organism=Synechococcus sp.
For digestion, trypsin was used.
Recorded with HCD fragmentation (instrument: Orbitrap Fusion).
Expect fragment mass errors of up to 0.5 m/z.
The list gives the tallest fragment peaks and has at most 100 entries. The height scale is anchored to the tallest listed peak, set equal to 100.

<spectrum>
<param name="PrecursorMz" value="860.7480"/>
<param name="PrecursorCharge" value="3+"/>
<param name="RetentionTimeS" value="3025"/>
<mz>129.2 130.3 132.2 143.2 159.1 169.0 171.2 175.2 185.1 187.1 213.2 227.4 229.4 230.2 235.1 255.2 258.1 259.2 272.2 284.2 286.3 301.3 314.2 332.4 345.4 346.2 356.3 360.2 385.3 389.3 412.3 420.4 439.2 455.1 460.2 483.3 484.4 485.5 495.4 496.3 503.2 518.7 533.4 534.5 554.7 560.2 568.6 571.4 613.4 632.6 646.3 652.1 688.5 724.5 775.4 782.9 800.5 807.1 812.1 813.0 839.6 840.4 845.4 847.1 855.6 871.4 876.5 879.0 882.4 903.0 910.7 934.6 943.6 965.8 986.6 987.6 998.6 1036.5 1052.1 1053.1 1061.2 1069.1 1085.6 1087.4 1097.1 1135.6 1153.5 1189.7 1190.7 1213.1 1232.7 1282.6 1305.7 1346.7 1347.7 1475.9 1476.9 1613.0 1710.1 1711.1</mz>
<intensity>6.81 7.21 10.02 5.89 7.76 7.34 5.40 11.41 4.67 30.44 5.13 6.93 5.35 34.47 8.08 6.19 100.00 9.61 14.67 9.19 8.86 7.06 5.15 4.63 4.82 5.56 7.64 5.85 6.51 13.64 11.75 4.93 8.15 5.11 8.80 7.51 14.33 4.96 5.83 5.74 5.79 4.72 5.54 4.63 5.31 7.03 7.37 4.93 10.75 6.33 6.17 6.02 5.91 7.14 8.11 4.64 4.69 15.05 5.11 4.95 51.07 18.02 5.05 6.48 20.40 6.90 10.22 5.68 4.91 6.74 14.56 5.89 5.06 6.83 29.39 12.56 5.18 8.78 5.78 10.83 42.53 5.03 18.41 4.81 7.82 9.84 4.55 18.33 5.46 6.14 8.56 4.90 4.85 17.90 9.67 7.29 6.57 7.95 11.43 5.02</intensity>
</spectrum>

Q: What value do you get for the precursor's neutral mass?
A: Result 2579.222 Da; calc: (m/z − 1.00728) × 3.

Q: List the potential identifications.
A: AWMAPADQPHENFVFPEEVLPR, 0.99

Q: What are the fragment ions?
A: 258.1 b2, 839.6 y7, 1061.2 y18^2, 230.2 a2, 986.6 y8, 855.6 y14^2, 1085.6 y9, 840.4 y7 iso1, 1346.7 y11, 807.1 y13^2, 272.2 y2, 484.4 y4, 389.3 b3, 987.6 y8 iso1, 175.2 y1, 613.4 y5, 1347.7 y11 iso1, 460.2 b4, 1232.7 y10, 775.4 y20^3, 1613.0 y13, 159.1 immonium W, 1475.9 y12, 724.5 y6-H2O, 1476.9 y12 iso1, 385.3 y3, 255.2 y2-NH3, 1052.1 y18-H2O^2, 485.5 y4 iso1, 420.4 y7^2

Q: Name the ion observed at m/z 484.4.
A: The m/z 484.4 peak is y4, meaning the last 4 residues (VLPR), charge 1+.

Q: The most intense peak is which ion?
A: For m/z 258.1, the assignment is b2: the first 2 residues (AW), charge 1+.